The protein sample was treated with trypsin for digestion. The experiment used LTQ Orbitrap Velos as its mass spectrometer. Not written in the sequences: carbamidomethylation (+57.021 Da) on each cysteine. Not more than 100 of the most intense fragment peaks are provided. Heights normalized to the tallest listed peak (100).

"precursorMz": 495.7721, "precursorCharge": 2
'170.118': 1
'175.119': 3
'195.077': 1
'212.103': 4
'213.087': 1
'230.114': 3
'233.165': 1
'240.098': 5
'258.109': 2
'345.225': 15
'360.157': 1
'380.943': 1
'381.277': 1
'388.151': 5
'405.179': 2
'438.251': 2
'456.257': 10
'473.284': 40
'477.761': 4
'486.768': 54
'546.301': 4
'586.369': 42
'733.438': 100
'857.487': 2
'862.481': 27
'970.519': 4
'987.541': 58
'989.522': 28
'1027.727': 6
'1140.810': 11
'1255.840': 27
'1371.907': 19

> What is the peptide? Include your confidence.
QEFLQGLR
Match confidence: firm

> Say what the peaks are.
175.119 [y(1) +R], 345.225 [y(3) +GL], 473.284 [y(4) +Q], 586.369 [y(5) +L], 733.438 [y(6) +F], 862.481 [y(7) +E], 258.109 [b(2) +QE], 405.179 [b(3) +F], 456.257 [y(4)-NH3], 240.098 [b(2)-H2O], 388.151 [b(3)-NH3], 230.114 [a(2)], 486.768 [precursor-H2O++]